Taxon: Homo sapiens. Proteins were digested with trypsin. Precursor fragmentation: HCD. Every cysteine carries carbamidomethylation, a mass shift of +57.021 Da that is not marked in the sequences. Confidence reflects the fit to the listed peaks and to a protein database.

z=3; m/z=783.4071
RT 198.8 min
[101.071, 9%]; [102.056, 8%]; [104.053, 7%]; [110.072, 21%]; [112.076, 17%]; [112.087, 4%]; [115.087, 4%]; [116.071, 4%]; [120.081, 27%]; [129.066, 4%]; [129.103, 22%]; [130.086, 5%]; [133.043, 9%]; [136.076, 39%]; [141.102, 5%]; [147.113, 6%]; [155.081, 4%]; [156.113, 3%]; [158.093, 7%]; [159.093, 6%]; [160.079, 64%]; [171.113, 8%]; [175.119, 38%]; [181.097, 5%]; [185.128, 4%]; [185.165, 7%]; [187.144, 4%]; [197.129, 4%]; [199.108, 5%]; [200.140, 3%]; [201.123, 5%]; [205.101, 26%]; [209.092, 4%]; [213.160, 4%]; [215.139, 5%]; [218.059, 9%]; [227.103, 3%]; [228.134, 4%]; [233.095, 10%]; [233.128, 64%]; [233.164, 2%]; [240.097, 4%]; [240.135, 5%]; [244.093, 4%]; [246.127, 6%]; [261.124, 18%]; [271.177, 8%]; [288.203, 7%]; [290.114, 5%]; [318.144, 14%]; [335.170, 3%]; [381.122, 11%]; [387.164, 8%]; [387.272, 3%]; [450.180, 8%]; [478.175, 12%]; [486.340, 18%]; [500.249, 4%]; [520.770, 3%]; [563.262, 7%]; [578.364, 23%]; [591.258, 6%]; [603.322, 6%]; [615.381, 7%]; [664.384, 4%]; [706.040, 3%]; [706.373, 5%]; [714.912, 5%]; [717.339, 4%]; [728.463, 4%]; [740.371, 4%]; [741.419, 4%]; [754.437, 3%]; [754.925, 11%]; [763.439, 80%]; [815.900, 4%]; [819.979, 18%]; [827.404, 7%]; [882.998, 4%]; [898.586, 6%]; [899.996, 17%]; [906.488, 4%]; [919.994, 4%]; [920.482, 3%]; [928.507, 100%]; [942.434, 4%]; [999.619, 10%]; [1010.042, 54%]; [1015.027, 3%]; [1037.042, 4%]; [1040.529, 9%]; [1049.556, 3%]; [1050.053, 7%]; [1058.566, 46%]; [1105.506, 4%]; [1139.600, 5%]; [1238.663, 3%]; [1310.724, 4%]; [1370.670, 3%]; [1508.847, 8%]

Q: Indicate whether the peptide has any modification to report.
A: Nope.

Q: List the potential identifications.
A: MTPYGCLPTGDRTGLIEVVLR
ID confidence: 0.99

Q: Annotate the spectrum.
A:
- y1, 175.12
- y2, 288.20
- y3, 387.27
- y4, 486.34
- y5, 615.38
- y6, 728.46
- y9, 999.62
- y10++, 578.36
- y12++, 664.38
- y13++, 714.91
- y14++, 763.44
- y15++, 819.98
- y16++, 900.00
- y17++, 928.51
- y18++, 1010.04
- y19++, 1058.57
- b2, 233.10
- y1-NH3, 158.09
- y2-NH3, 271.18
- y14-NH3, 1508.85
- y14-H2O++, 754.44
- y14-NH3++, 754.93
- y17-NH3++, 919.99
- y19-H2O++, 1049.56
- y19-NH3++, 1050.05
- a2, 205.10
- internal GL, 171.11
- internal TP-H2O, 181.10
- internal VL-CO, 185.17
- internal TP, 199.11
- internal VL, 213.16
- internal GC, 218.06
- internal PY-CO, 233.13
- internal PY, 261.12
- internal PYG, 318.14
- internal YGC, 381.12
- internal PYGC, 478.18
- internal PYGCL, 591.26
- imm E, 102.06
- imm M, 104.05
- imm R-NH3, 112.09
- imm C(cam), 133.04
- imm Y, 136.08

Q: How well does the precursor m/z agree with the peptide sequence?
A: Computed m/z 783.4082, giving -1.4 ppm error.